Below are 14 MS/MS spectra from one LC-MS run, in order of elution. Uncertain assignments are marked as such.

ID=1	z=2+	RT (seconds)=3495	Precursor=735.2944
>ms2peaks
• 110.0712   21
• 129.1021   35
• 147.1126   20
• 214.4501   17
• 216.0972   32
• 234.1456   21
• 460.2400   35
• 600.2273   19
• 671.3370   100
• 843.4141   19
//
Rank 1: TNT[Phospho]DDATPNPESK
Estimated confidence: 90%
Next best: TNTDDAT[Phospho]PNPESK, 5%
Positional isomers that this scan does not fully resolve.
PTMs: phosphorylation on T3 | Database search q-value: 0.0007 | Species: Caenorhabditis elegans | Stretches of unproven order: T1-N2, T3-D5, A6-T7, P8-N9, P10-E11
Peak annotations for the first candidate:
129.1021  y1-H2O
147.1126  y1
216.0972  b2
234.1456  y2
460.2400  y4
600.2273  b6-H3PO4
671.3370  y6
843.4141  y8

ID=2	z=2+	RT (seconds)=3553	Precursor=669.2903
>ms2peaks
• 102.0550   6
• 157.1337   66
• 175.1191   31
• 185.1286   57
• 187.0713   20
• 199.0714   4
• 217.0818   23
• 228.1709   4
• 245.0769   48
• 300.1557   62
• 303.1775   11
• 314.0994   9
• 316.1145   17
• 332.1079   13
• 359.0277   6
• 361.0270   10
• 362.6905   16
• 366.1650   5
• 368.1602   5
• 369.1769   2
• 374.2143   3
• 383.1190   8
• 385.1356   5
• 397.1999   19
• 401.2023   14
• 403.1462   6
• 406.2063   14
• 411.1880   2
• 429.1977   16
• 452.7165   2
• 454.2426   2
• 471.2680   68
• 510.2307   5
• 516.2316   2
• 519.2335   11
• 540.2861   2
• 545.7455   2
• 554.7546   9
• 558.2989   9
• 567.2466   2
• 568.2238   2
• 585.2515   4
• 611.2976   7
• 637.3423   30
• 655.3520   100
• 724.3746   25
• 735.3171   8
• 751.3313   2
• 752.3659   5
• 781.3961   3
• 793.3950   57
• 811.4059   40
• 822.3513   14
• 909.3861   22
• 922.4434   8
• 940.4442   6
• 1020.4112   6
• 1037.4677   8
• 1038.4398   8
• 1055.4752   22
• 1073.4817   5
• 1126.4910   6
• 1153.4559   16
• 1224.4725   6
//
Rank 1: LADESS[Phospho]PSPAQR
Estimated confidence: 95%
PTMs: phosphorylation on S6 | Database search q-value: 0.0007 | Species: Caenorhabditis elegans | Stretches of unproven order: L1-A2
Peak annotations:
102.0550  imm E
157.1337  a2
175.1191  y1
185.1286  b2
187.0713  int(AD)
199.0714  int(ES-H2O)
217.0818  int(ES)
245.0769  int(DE)
300.1557  b3
303.1775  y2
314.0994  int(DES-H2O)
316.1145  int(ADE)
332.1079  int(DES)
362.6905  y7-H3PO4²⁺
374.2143  y3
401.2023  a4
403.1462  int(ADES)
406.2063  y8-H3PO4²⁺
411.1880  b4-H2O
429.1977  b4
454.2426  y4-NH3
471.2680  y4
516.2316  b5
540.2861  y5-H2O
558.2989  y5
568.2238  y10-H2O²⁺
585.2515  b6-H3PO4
637.3423  y6-H2O
655.3520  y6
724.3746  y7-H3PO4
811.4059  y8-H3PO4
822.3513  y7
909.3861  y8
940.4442  y9-H3PO4
1020.4112  y9-H2O
1055.4752  y10-H3PO4
1153.4559  y10

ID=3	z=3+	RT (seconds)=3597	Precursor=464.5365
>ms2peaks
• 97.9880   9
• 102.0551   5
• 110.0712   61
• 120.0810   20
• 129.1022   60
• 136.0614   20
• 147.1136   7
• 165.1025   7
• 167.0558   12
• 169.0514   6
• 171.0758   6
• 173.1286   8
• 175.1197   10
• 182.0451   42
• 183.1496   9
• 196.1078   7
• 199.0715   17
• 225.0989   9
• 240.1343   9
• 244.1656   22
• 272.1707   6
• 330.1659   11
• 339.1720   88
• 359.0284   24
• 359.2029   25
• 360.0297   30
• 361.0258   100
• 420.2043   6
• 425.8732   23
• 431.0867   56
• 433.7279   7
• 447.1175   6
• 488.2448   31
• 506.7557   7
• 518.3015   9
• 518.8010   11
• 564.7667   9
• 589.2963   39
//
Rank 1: HSSLGGS[Phospho]PTESPR
Estimated confidence: 75%
Next best: HSS[Phospho]LGGSPTESPR, 20%
Positional isomers that this scan does not fully resolve.
Species: Caenorhabditis elegans
Peak annotations for the first candidate:
102.0551  imm E
110.0712  imm H
175.1197  y1
225.0989  b2
272.1707  y2
359.2029  y3
488.2448  y4
589.2963  y5

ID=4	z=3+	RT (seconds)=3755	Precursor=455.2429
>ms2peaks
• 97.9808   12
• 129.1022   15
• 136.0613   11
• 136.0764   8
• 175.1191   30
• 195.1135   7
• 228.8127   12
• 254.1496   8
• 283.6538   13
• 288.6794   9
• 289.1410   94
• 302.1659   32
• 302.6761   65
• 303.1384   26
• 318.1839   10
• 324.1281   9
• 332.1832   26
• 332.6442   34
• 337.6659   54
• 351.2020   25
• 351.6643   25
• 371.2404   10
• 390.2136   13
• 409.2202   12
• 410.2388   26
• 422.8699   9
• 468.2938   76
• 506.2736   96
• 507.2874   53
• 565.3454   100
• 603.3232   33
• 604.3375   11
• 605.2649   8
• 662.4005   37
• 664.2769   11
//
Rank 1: TKT[Phospho]PPPPPPPVR
Estimated confidence: 60%
Next best: T[Phospho]KTPPPPPPPVR, 40%
Positional isomers that this scan does not fully resolve.
Species: Caenorhabditis elegans
Peak annotations for the first candidate:
175.1191  y1
195.1135  int(PP)
254.1496  b5-H3PO4²⁺
302.6761  b6-H3PO4²⁺
303.1384  b5²⁺
351.2020  b7-H3PO4²⁺
351.6643  b6²⁺
371.2404  y3
410.2388  b4-H3PO4
468.2938  y4
507.2874  b5-H3PO4
565.3454  y5
605.2649  b5
662.4005  y6

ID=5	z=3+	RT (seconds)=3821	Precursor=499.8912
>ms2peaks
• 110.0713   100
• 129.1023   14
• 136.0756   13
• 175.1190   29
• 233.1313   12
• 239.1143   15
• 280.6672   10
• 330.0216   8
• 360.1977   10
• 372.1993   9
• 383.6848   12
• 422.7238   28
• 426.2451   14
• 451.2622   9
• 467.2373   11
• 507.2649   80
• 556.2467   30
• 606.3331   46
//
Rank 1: RNS[Phospho]TDTHVFANR
Estimated confidence: 65%
Next best: RNST[Phospho]DTHVFANR, 30%
Positional isomers that this scan does not fully resolve.
Species: Caenorhabditis elegans
Peak annotations for the first candidate:
110.0713  imm H
175.1190  y1
239.1143  int(TH)
360.1977  y3
372.1993  y6²⁺
422.7238  y7²⁺
507.2649  y4
556.2467  b5-H3PO4
606.3331  y5

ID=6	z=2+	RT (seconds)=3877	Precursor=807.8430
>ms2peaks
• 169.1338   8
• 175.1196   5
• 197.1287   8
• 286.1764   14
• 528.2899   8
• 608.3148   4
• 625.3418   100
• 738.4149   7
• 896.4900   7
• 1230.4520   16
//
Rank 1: TDS[Phospho]GDYGTLPPQQR
Estimated confidence: 40%
Next best: T[Phospho]DSGDYGTLPPQQR, 30%; TDSGDY[Phospho]GTLPPQQR, 15%
Positional isomers that this scan does not fully resolve.
Species: Caenorhabditis elegans
Peak annotations for the first candidate:
175.1196  y1
528.2899  y4
608.3148  y5-NH3
625.3418  y5
738.4149  y6
896.4900  y8

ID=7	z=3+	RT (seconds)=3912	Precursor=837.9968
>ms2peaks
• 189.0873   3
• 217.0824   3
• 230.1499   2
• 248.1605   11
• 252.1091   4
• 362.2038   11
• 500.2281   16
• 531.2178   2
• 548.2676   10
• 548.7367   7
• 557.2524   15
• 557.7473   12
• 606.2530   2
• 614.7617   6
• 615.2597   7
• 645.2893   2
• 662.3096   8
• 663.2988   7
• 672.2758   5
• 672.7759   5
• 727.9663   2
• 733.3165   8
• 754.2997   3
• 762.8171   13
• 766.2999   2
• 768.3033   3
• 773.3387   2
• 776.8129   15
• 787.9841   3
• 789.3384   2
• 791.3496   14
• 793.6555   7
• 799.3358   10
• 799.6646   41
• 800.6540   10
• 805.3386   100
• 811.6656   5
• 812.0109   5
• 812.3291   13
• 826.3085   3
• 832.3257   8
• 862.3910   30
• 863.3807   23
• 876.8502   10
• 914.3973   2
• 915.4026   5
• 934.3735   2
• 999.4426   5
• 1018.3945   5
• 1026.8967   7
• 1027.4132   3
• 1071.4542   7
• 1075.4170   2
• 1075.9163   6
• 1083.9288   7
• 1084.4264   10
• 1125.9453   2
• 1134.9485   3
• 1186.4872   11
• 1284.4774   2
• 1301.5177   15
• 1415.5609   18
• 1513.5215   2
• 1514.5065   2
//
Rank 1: SES[Phospho]EERELEDDNHAENGENTK
Estimated confidence: 85%
Next best: S[Phospho]ESEERELEDDNHAENGENTK, 10%
Positional isomers that this scan does not fully resolve.
PTMs: phosphorylation on S3 | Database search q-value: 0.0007 | Species: Caenorhabditis elegans | Stretches of unproven order: S1-E2, S3-E9, G17-E18, T20-K21
Peak annotations for the first candidate:
189.0873  a2
217.0824  b2
230.1499  y2-H2O
248.1605  y2
252.1091  int(NH)
362.2038  y3
500.2281  y9²⁺
548.2676  y5
548.7367  y10-NH3²⁺
557.2524  y10²⁺
606.2530  y11-NH3²⁺
614.7617  y11²⁺
615.2597  y11²⁺ isotope
645.2893  y6-NH3
662.3096  y6
672.2758  y12²⁺
672.7759  y12²⁺ isotope
773.3387  y7-H2O
776.8129  b13-H3PO4²⁺
791.3496  y7
805.3386  precursor-H3PO4³⁺
812.3291  b14-H3PO4²⁺
832.3257  precursor-NH3³⁺
862.3910  y8
876.8502  b15-H3PO4²⁺
999.4426  y9
1026.8967  b18-H3PO4²⁺
1071.4542  b9-H3PO4
1083.9288  b19-H3PO4²⁺
1084.4264  b19-H3PO4²⁺ isotope
1186.4872  b10-H3PO4
1301.5177  b11-H3PO4
1415.5609  b12-H3PO4
1513.5215  b12

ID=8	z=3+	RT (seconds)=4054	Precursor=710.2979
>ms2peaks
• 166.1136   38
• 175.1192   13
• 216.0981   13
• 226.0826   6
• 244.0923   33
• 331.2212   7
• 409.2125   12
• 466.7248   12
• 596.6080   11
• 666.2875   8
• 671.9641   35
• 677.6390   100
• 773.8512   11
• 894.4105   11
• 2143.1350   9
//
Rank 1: NEIETGRDS[Phospho]DDEELDRR
Estimated confidence: 55%
Next best: NEIET[Phospho]GRDSDDEELDRR, 30%
Positional isomers that this scan does not fully resolve.
Species: Caenorhabditis elegans
Peak annotations for the first candidate:
166.1136  y2²⁺
175.1192  y1
216.0981  a2
226.0826  b2-H2O
244.0923  b2
331.2212  y2
409.2125  y6²⁺
466.7248  y7²⁺
677.6390  precursor-H3PO4³⁺
894.4105  y15-H3PO4²⁺

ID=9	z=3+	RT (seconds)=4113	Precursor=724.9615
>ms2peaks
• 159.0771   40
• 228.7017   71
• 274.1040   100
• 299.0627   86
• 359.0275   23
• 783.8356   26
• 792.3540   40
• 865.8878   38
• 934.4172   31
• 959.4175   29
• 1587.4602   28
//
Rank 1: ASDAFDS[Phospho]AKEHGEDAQESAK
Estimated confidence: 85%
PTMs: phosphorylation on S7 | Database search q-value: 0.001 | Species: Caenorhabditis elegans | Stretches of unproven order: A1-S2, A4-D6, S7-H11, G12-K20
Peak annotations:
159.0771  b2
274.1040  b3
783.8356  y14²⁺
792.3540  y15-H3PO4²⁺
865.8878  y16-H3PO4²⁺
934.4172  y9

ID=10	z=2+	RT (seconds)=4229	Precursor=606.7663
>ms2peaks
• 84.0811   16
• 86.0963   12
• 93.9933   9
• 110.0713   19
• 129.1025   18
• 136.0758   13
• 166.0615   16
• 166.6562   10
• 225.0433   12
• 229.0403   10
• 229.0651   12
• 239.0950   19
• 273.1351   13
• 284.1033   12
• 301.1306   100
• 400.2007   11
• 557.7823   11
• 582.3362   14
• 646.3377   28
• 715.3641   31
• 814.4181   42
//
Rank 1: YHVS[Phospho]PLM[Oxidation]NR
Estimated confidence: 90%
PTMs: phosphorylation on S4 and oxidation on M7 | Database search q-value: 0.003 | Species: Caenorhabditis elegans | Stretches of unproven order: Y1-H2, P5-R9
Peak annotations:
86.0963  imm L/I
110.0713  imm H
136.0758  imm Y
273.1351  a2
284.1033  b4²⁺
301.1306  b2
400.2007  b3
557.7823  precursor-H3PO4²⁺
582.3362  y5-CH4SO
646.3377  y5
715.3641  y6-H3PO4
814.4181  y7-H3PO4

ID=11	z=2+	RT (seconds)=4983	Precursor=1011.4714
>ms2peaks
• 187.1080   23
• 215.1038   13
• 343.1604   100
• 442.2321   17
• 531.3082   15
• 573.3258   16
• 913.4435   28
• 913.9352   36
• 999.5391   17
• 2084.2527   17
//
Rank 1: DVQVPETSS[Phospho]PTVEPTVEK
Estimated confidence: 65%
Next best: DVQVPETS[Phospho]SPTVEPTVEK, 15%; DVQVPET[Phospho]SSPTVEPTVEK, 10%
Positional isomers that this scan does not fully resolve.
Species: Caenorhabditis elegans
Peak annotations for the first candidate:
187.1080  a2
215.1038  b2
343.1604  b3
442.2321  b4
573.3258  y5
999.5391  y9

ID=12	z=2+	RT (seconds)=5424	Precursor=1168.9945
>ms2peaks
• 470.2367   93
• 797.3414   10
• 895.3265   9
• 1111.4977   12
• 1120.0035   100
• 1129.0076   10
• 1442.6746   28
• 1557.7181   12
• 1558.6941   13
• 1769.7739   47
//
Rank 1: RTET[Phospho]PDDGEYAPYAGTGPGFR
Estimated confidence: 60%
Peak annotations:
470.2367  b4-H3PO4
797.3414  b7-H3PO4
895.3265  b7
1120.0035  precursor-H3PO4²⁺
1442.6746  y14
1557.7181  y15
1769.7739  y17

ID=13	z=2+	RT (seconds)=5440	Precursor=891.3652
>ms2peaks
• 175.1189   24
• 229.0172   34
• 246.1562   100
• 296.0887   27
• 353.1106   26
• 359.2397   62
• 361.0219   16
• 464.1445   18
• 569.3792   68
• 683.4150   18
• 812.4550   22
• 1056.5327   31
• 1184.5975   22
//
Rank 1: [Acetyl]-SS[Phospho]DGEQDEENPILAR
Estimated confidence: 60%
Next best: [Acetyl]-S[Phospho]SDGEQDEENPILAR, 40%
Positional isomers that this scan does not fully resolve.
Species: Caenorhabditis elegans
Peak annotations for the first candidate:
175.1189  y1
246.1562  y2
359.2397  y3
569.3792  y5
683.4150  y6
812.4550  y7
1056.5327  y9
1184.5975  y10

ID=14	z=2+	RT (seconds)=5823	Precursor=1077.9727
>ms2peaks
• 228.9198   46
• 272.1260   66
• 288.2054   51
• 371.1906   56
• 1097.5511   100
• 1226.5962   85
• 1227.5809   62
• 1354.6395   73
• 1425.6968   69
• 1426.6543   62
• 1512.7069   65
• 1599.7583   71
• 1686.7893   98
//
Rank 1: TT[Phospho]SVSSSAQESSTEIEYLR
Estimated confidence: 40%
Next best: TTS[Phospho]VSSSAQESSTEIEYLR, 35%; T[Phospho]TSVSSSAQESSTEIEYLR, 25%
Positional isomers that this scan does not fully resolve.
Species: Caenorhabditis elegans
Peak annotations for the first candidate:
272.1260  b3-H3PO4
288.2054  y2
371.1906  b4-H3PO4
1097.5511  y9
1226.5962  y10
1354.6395  y11
1425.6968  y12
1512.7069  y13
1599.7583  y14
1686.7893  y15

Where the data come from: Source organism: Caenorhabditis elegans. The study asks how C. elegans encodes a learned salt concentration, and seeks neuronal targets of the kinase PKC-1. Neuron-specific proteins were biotinylated by pan-neuronal TurboID and enriched with streptavidin. Total and phosphopeptide profiles were then compared between pkc-1 loss-of-function mutants and worms expressing gain-of-function pkc-1 pan-neuronally, in triplicate. Conditions of this sample: material: whole animals, neuronal proteins labelled by TurboID; genotype: pkc-1(nj3) loss of function; pan-neuronal TurboID; time: young adult; extract: streptavidin-enriched proteins, phosphopeptides. The peptides come from proteins digested with trypsin. Data were collected with HCD fragmentation on Q Exactive HF.